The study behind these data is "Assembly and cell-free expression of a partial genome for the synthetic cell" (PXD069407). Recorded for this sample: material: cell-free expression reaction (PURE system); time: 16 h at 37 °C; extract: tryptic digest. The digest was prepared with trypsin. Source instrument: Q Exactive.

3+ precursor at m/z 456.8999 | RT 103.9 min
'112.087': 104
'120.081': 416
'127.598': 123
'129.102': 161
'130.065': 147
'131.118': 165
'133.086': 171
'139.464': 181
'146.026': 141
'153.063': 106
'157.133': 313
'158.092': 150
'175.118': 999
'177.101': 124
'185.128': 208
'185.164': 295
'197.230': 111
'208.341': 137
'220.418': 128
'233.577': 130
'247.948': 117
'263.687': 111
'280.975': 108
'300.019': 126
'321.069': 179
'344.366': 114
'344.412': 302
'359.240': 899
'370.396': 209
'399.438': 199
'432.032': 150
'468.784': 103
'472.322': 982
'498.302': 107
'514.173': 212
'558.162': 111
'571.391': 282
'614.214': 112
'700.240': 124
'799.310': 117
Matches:
1) LQAFEGVVIAIR with an iron(III) ion in place of three protons (+52.911 Da); the site is not settled (40%)
Neutral mass: 1367.678 Da
Interpreted peaks: imm(R-NH3) (112.087), imm(F) (120.081), int. IA-CO (157.133), y1-NH3 (158.092), y1 (175.118), int. IA (185.128), y3 (359.240), y4 (472.322), y5 (571.391)